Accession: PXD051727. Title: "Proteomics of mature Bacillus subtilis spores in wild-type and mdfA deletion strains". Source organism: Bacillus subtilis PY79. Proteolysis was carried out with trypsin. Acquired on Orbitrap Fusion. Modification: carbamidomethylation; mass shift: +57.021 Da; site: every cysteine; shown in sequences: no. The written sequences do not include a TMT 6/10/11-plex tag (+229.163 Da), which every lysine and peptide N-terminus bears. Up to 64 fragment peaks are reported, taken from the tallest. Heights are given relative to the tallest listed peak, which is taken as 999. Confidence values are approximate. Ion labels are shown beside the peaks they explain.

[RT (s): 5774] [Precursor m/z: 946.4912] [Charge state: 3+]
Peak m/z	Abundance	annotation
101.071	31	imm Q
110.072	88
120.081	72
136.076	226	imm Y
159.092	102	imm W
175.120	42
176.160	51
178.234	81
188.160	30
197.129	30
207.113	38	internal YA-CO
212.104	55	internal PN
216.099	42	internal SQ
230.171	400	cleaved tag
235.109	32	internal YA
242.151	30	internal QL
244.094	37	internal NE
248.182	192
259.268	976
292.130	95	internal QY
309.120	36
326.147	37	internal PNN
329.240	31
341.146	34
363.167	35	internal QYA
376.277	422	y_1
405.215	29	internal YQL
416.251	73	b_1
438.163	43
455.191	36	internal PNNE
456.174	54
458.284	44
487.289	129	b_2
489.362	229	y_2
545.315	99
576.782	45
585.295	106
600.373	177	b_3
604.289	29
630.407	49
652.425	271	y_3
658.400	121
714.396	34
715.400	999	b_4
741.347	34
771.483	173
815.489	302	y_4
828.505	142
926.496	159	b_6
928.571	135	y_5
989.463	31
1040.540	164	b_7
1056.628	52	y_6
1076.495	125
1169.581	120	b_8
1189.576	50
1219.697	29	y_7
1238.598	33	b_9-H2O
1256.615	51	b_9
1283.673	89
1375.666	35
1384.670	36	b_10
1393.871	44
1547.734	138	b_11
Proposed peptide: WALDPNNESQYAYQLYYIK
P(correct): 99%
Close rivals: none
PTMs: only the fixed ones
Share of listed intensity explained: 61%
From protein: Oligopeptide-binding protein OppA (oppA, P24141)
Organism: Bacillus subtilis
Neutral mass: 2836.452 Da